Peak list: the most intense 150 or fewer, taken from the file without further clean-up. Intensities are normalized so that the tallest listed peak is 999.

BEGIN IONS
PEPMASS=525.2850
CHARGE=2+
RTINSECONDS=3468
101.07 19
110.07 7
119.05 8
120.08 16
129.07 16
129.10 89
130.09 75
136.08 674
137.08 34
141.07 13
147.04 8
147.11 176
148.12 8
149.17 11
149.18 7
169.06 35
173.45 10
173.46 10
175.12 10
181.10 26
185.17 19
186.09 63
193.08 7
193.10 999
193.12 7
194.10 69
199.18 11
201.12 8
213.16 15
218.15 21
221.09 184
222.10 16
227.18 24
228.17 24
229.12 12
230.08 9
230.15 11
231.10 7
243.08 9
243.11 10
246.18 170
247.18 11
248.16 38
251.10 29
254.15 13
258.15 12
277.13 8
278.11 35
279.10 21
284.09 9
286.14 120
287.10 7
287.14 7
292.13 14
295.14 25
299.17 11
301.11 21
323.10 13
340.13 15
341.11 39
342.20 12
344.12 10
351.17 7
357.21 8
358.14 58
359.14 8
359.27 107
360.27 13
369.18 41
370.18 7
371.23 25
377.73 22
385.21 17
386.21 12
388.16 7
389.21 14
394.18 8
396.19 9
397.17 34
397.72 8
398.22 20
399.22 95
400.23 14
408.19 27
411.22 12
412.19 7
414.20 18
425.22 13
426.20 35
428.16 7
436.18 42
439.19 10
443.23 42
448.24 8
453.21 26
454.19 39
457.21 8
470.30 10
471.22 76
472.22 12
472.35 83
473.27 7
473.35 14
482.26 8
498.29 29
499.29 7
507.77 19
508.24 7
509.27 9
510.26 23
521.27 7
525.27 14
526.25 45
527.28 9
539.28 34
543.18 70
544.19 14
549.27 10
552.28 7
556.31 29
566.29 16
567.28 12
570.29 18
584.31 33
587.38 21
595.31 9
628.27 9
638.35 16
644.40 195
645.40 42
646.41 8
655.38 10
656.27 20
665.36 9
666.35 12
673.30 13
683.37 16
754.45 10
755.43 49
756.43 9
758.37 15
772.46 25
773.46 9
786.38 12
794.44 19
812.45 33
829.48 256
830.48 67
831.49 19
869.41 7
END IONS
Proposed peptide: GYGQGDIIVK
P(correct): 0.99
Modified residues: none
Elemental formula: C47H76N12O15
Mass error: +0.1 ppm
Cleavages seen: 8 of 9
Source protein: Chaperone protein DnaJ (dnaJ, Q8RH03)
Protein positions: 335-344
Species: Fusobacterium nucleatum
Measured neutral mass: 1048.555 Da
Residues whose order the peaks leave open: G1-Y2
Ions assigned:
mz,ion
101.07,imm(Q)
129.10,y1-H2O
130.09,y1-NH3
136.08,imm(Y)
137.08,imm(Y) M+1
147.11,y1
148.12,y1 M+1
185.17,int. IV-CO
186.09,int. GQ
193.10,a2
194.10,a2 M+1
199.18,int. II-CO
201.12,int. DI-CO
213.16,int. IV
221.09,b2
222.10,b2 M+1
227.18,int. II
228.17,y2-H2O
229.12,int. DI
243.11,int. GQG
246.18,y2
247.18,y2 M+1
278.11,b3
286.14,int. GDI
287.14,int. GDI M+1
301.11,int. QGD
342.20,int. DII
358.14,int. GQGD
359.14,int. GQGD M+1
359.27,y3
360.27,y3 M+1
377.73,y7-H2O++
388.16,b4-H2O
399.22,int. GDII
400.23,int. GDII M+1
414.20,int. QGDI
472.35,y4
473.35,y4 M+1
587.38,y5
644.40,y6
645.40,y6 M+1
646.41,y6 M+2
673.30,b7-H2O
754.45,y7-H2O
755.43,y7-NH3
756.43,y7-NH3 M+1
772.46,y7
773.46,y7 M+1
786.38,b8-H2O
812.45,y8-NH3
829.48,y8
830.48,y8 M+1
831.49,y8 M+2

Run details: The specimen is from Fusobacterium nucleatum subsp. nucleatum ATCC 23726. The study maps transcript 5' and 3' ends in Fusobacterium nucleatum and characterises FoxJ, a sigma E-dependent small RNA. Proteomics compared cells overexpressing FoxJ from a plasmid with empty-plasmid controls, by analysis of an excised SDS gel band and by label-free total proteome analysis. Sample conditions: strain: ATCC 23726; material: cells; genome: NZ_CP028109.1. Enzymatic digestion was performed using trypsin. These are HCD spectra acquired on Orbitrap Fusion.